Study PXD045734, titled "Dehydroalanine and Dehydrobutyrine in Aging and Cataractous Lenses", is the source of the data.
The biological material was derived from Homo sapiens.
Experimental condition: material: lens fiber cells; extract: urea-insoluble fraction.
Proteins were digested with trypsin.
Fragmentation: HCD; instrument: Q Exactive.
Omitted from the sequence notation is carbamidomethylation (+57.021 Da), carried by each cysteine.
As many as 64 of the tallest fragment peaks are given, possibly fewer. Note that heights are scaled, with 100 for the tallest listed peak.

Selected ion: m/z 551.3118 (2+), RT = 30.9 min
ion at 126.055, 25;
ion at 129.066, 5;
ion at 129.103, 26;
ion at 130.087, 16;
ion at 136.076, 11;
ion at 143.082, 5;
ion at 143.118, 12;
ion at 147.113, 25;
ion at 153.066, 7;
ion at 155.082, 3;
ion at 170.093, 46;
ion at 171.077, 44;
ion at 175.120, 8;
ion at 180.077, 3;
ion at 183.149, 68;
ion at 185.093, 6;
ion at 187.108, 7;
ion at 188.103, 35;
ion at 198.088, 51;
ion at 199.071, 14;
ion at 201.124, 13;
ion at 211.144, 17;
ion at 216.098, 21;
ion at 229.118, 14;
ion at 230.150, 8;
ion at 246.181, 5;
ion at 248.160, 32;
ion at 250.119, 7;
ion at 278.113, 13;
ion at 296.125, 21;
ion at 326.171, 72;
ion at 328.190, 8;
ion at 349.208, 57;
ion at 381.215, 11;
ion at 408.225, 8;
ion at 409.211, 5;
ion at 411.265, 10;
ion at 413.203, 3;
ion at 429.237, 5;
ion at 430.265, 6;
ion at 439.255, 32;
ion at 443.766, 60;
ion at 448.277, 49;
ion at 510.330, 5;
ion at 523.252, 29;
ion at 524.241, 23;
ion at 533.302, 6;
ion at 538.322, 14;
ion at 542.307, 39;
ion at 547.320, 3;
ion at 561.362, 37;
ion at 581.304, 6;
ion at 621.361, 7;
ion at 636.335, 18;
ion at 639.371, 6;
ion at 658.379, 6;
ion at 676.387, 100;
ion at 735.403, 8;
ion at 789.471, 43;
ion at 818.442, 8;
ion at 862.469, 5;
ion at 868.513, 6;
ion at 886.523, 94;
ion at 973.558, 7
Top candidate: QSPIN(+0.98)IVTTK - 0.99
Modified residues: deamidation on N5
Error: +1.2 ppm
Bonds covered: 9 of 9
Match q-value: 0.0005
Protein match: Carbonic anhydrase 4 (CA4, P22748)
Location: 51-60
Neutral mass: 1100.609 Da
Annotated peaks:
y1-H2O 129.103
y1-NH3 130.087
y1 147.113
internal PI-CO 183.149
internal SP 185.093
a2 188.103
b2-H2O 198.088
b2-NH3 199.071
internal VT 201.124
internal PI 211.144
b2 216.098
internal IN(+0.98) 229.118
y2-H2O 230.150
y2 248.160
b3-NH3 296.125
internal PIN(+0.98) 326.171
y3 349.208
b4-H2O 408.225
b4-NH3 409.211
internal SPIN(+0.98) 413.203
internal N(+0.98)IVT 429.237
y4-H2O 430.265
internal PIN(+0.98)I 439.255
y8++ 443.766
y4 448.277
b5-H2O 523.252
internal PIN(+0.98)IV 538.322
p-H2O++ 542.307
y5 561.362
b6-H2O 636.335
internal PIN(+0.98)IVT 639.371
y6-H2O 658.379
y6 676.387
b7-H2O 735.403
y7 789.471
y8-H2O 868.513
y8 886.523
y9 973.558